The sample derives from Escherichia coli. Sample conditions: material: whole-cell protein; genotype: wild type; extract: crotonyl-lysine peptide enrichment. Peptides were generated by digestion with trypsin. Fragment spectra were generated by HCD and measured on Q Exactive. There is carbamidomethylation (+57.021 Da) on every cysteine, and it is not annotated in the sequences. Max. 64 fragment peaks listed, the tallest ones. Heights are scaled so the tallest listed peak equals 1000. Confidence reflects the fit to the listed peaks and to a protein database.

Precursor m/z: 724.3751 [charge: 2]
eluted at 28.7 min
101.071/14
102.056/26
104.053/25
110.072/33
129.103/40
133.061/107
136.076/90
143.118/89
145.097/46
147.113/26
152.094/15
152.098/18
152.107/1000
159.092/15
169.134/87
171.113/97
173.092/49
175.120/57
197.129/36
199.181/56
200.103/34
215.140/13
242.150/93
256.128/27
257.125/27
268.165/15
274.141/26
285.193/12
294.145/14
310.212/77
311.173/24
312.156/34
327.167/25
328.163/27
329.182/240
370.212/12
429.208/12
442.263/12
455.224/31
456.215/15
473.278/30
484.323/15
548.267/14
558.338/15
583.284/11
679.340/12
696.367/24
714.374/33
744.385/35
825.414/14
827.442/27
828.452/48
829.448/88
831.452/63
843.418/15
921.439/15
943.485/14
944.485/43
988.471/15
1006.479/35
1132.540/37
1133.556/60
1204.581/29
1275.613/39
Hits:
* TATAQQLEYLK(cr)N | probable, 90%
Bonds covered: 7 of 11
Order taken from the database: T1-A2, A4-L7
Fragment matches:
mz,ion
101.071,immonium Q
102.056,immonium E
133.061,y(1)
136.076,immonium Y
145.097,a(2)
173.092,b(2)
256.128,b(3)-H2O
274.141,b(3)
311.173,y(2)-H2O
312.156,y(2)-NH3
327.167,b(4)-H2O
328.163,int. AQQ
329.182,y(2)
429.208,int. TAQQ
442.263,y(3)
455.224,b(5)-H2O
456.215,b(5)-NH3
473.278,int. YLK(cr)
583.284,b(6)-H2O
696.367,b(7)-H2O
714.374,b(7)
825.414,b(8)-H2O
829.448,y(6)-H2O
843.418,b(8)
988.471,b(9)-H2O
1006.479,b(9)